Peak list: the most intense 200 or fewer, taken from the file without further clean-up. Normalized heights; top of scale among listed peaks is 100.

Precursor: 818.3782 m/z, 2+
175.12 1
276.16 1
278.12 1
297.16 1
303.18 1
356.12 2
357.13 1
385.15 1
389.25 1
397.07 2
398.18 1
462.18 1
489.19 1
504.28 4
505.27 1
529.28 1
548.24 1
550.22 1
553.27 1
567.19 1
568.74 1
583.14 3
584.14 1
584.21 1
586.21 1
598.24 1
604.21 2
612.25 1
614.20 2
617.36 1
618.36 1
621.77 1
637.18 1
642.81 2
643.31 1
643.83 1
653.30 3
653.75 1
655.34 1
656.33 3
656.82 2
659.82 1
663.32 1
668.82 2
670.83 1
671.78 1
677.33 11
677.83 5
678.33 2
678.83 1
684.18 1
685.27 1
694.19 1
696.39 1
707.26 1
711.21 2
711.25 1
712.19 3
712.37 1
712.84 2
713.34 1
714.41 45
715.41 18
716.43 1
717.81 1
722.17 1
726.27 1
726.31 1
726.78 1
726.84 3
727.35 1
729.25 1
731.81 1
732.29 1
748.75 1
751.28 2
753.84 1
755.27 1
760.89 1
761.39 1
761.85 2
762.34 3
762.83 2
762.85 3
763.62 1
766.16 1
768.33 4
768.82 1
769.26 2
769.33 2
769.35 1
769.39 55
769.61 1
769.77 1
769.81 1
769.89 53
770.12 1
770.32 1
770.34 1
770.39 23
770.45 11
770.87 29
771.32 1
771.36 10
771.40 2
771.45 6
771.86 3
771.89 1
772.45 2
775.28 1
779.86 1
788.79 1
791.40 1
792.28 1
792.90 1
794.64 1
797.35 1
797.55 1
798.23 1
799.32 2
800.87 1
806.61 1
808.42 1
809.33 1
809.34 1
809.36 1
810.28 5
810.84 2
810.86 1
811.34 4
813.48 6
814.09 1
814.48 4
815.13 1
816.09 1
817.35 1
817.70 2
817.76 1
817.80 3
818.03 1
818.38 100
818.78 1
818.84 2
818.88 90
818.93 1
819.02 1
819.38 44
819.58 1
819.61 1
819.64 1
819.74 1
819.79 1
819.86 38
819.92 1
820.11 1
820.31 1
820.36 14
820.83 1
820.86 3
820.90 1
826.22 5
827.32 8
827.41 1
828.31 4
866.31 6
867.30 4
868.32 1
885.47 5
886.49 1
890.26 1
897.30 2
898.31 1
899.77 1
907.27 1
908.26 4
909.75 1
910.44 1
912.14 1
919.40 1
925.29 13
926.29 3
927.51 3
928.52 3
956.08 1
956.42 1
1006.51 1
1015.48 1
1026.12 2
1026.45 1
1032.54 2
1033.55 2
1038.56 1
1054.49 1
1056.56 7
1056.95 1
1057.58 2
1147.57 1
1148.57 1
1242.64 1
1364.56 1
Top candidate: IAS[Phospho]HDFDPTGLVQR (almost certain, 99%)
Chemical formula: C68H107N20O25P; Theoretical neutral mass: 1634.7454 Da; Error: -2.2 ppm; Intensity explained: 43%; Protein match: Isoform 2 of Rho guanine nucleotide exchange factor 12 (ARHGEF12, Q9NZN5-2); Observed mass: 1634.742 Da; Residues the ladder does not order: P8-V12, Q13-R14
Peak labels:
303.18 → y2
770.45 → y7
885.47 → y8
1032.54 → y9
1147.57 → y10
642.81 → y11²⁺
726.31 → y12²⁺
761.85 → y13²⁺
489.19 → b4
604.21 → b5
751.28 → b6
866.31 → b7
677.33 → y12-H3PO4²⁺
717.81 → y12-NH3²⁺
712.84 → y13-H3PO4²⁺
586.21 → b5-H2O
653.30 → b6-H3PO4
768.33 → b7-H3PO4
769.39 → parent-H3PO4²⁺
809.36 → parent-H2O²⁺
818.38 → parent²⁺
677.83 → y12-H3PO4²⁺ iso1
678.33 → y12-H3PO4²⁺ iso2
678.83 → y12-H3PO4²⁺ iso3
713.34 → y13-H3PO4²⁺ iso1
818.88 → parent²⁺ iso1
819.38 → parent²⁺ iso2
1148.57 → y10 iso1

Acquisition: The sample originates from Homo sapiens. The proteins underwent trypsin digestion. MS/MS acquired on autoflex.